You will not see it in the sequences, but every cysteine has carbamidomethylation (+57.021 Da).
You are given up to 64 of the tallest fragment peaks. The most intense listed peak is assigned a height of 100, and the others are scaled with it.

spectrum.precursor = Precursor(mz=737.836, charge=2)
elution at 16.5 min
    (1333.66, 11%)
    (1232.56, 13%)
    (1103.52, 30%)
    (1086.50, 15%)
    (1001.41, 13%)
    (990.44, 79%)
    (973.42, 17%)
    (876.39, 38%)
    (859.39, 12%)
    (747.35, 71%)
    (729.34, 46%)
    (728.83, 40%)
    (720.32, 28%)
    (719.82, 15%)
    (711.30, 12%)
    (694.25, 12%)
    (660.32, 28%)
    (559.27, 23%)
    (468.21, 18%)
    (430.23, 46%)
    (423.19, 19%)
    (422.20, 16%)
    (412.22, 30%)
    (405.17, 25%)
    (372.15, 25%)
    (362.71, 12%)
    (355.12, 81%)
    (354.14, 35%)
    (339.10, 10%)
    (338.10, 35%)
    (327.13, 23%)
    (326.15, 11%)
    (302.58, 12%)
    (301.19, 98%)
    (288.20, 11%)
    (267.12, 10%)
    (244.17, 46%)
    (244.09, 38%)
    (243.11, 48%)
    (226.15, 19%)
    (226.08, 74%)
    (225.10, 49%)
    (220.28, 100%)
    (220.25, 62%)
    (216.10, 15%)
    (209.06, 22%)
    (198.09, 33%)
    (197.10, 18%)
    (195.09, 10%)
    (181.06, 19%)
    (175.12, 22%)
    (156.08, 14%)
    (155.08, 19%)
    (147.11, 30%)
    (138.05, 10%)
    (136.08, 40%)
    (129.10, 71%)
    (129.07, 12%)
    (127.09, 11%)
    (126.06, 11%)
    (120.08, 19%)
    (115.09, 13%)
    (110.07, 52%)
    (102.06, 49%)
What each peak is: 147.11: y1, 244.17: y2, 301.19: y3, 430.23: y4, 559.27: y5, 660.32: y6, 747.35: y7, 876.39: y8, 990.44: y9, 1103.52: y10, 1232.56: y11, 243.11: b2, 372.15: b3, 129.10: y1-18, 226.15: y2-18, 412.22: y4-18, 973.42: y9-17, 1086.50: y10-17, 225.10: b2-18, 226.08: b2-17, 354.14: b3-18, 355.12: b3-17, 468.21: b4-17, 728.83: p-18^2, 127.09: int GP-28, 155.08: int GP, 216.10: int NE-28, 244.09: int NE, 102.06: imm E
Peptide matches:
  QNELNESTEEGPK, probability 0.99
Chemical formula: C59H95N17O27 | Calculated monoisotopic mass: 1473.6583 Da | Backbone bonds with an ion: 11 of 12 | Precursor neutral mass: 1473.657 Da | Residues the ladder does not order: Q1-N2

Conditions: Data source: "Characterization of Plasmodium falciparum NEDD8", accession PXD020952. Biological source: Plasmodium falciparum D10. The sample: strain: D10; material: asexual erythrocytic stage parasites (saponin-isolated); treatment: anti-HA immunoprecipitation; medium: RPMI1640-albumax in human erythrocytes; time: asynchronous culture; extract: anti-HA immunoprecipitate, in-gel trypsin digest. Digestion protease: trypsin. The spectra come from Q Exactive HF, and fragmentation was by HCD.